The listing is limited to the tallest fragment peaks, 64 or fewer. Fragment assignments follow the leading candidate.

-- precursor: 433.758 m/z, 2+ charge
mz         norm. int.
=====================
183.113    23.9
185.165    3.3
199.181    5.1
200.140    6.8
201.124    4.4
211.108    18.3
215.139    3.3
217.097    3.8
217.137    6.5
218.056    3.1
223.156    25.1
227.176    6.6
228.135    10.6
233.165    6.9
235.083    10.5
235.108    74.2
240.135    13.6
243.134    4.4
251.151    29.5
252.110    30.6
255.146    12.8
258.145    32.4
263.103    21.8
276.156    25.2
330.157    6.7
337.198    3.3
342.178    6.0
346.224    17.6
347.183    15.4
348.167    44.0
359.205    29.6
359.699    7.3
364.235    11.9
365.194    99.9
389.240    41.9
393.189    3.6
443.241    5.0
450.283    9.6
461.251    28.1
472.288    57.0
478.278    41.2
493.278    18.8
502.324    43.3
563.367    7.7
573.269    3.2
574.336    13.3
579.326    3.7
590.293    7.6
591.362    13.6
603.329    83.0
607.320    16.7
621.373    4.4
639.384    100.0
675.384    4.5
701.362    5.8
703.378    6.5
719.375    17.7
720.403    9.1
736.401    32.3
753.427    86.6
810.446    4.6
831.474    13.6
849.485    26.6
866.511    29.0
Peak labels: int(IL-CO) = 199.181, a2+ = 200.140, b2-NH3+ = 211.108, int(LE-CO) = 215.139, int(HI-CO) = 223.156, int(IL) = 227.176, b2+ = 228.135, int(LE) = 243.134, int(HI) = 251.151, int(NH) = 252.110, y2-H2O+ = 258.145, y2+ = 276.156, a3+ = 337.198, b3-H2O+ = 347.183, b3-NH3+ = 348.167, int(HIL) = 364.235, b3+ = 365.194, y3+ = 389.240, a4+ = 450.283, b4-NH3+ = 461.251, b4+ = 478.278, int(HILE) = 493.278, y4+ = 502.324, a5+ = 563.367, b5-NH3+ = 574.336, b5+ = 591.362, y5-H2O+ = 621.373, y5+ = 639.384, b6-NH3+ = 703.378, b6+ = 720.403, y6-NH3+ = 736.401, y6+ = 753.427, precursor+ = 866.511
ID: LNHILEK (99%)
PTMs: none
Backbone bonds with an ion: 6 of 6
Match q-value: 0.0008
Source protein: Nucleoporin NUP57 (NUP57, P48837)
Position in protein: 376-382
Protein's organism: Saccharomyces cerevisiae

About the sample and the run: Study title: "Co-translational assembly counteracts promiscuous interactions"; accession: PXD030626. Taxon: Saccharomyces cerevisiae. For digestion, trypsin was used. Measurements were performed with Orbitrap Fusion Lumos as the instrument. The peak lists were processed by MaxQuant, which moves fragments of known charge to their 1+ m/z.